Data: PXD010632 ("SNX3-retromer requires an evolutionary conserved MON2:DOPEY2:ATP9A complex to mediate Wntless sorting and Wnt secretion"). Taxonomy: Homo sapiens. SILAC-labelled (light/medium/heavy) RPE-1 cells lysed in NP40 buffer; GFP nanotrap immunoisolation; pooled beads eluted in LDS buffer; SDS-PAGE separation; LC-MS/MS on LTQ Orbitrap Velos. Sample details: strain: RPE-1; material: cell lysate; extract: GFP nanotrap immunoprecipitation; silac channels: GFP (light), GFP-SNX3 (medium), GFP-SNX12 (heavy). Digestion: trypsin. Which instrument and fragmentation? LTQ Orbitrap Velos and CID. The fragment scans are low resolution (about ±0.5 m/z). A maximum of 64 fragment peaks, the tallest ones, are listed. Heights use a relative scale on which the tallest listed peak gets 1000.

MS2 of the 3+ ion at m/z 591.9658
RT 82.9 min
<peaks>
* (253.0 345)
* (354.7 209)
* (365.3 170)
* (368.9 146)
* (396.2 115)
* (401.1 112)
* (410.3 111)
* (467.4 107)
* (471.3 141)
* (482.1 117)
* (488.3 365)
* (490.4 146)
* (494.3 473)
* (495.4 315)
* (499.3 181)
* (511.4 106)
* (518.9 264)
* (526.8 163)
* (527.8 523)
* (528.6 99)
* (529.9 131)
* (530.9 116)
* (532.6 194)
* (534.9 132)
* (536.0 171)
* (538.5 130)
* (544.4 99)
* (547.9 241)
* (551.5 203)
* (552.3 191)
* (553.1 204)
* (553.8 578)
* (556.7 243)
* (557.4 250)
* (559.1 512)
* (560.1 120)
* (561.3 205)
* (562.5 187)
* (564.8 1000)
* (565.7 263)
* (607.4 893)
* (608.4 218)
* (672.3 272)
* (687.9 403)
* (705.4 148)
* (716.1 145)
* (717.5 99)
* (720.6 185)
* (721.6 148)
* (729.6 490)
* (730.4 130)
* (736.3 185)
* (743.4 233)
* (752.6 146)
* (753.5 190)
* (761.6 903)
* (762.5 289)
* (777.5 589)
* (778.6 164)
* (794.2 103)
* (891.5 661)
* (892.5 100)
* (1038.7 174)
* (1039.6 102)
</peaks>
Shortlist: {"DHM[Oxidation]AQHFNGLLEIAR[Label:13C(6)]": 0.99}
Mods: oxidation on M3 and a heavy SILAC label on R15
Bond coverage: 10 of 14
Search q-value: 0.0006
Source protein: Transportin-3 (TNPO3, Q9Y5L0)
Position in protein: 532-546
Protein's organism: Homo sapiens
Stretches of unproven order: A4-H6, I13-R15
Marked peaks:
<peaks>
* (253.0 345) [b2]
* (354.7 209) [?]
* (365.3 170) [y3]
* (368.9 146) [?]
* (396.2 115) [?]
* (401.1 112) [?]
* (410.3 111) [?]
* (467.4 107) [?]
* (471.3 141) [?]
* (482.1 117) [?]
* (488.3 365) [?]
* (490.4 146) [?]
* (494.3 473) [y4]
* (495.4 315) [?]
* (499.3 181) [b8(2+)]
* (511.4 106) [?]
* (518.9 264) [b9-18(2+)]
* (526.8 163) [?]
* (527.8 523) [b9(2+)]
* (528.6 99) [?]
* (529.9 131) [?]
* (530.9 116) [?]
* (532.6 194) [?]
* (534.9 132) [?]
* (536.0 171) [?]
* (538.5 130) [?]
* (544.4 99) [?]
* (547.9 241) [?]
* (551.5 203) [?]
* (552.3 191) [?]
* (553.1 204) [?]
* (553.8 578) [y14(3+)]
* (556.7 243) [?]
* (557.4 250) [?]
* (559.1 512) [?]
* (560.1 120) [?]
* (561.3 205) [?]
* (562.5 187) [?]
* (564.8 1000) [?]
* (565.7 263) [?]
* (607.4 893) [y5]
* (608.4 218) [y5 M+1]
* (672.3 272) [?]
* (687.9 403) [y12(2+)]
* (705.4 148) [b12(2+)]
* (716.1 145) [?]
* (717.5 99) [?]
* (720.6 185) [y6]
* (721.6 148) [?]
* (729.6 490) [?]
* (730.4 130) [?]
* (736.3 185) [b6]
* (743.4 233) [?]
* (752.6 146) [?]
* (753.5 190) [?]
* (761.6 903) [y13(2+)]
* (762.5 289) [?]
* (777.5 589) [y7]
* (778.6 164) [y7 M+1]
* (794.2 103) [?]
* (891.5 661) [y8]
* (892.5 100) [y8 M+1]
* (1038.7 174) [y9]
* (1039.6 102) [y9 M+1]
</peaks>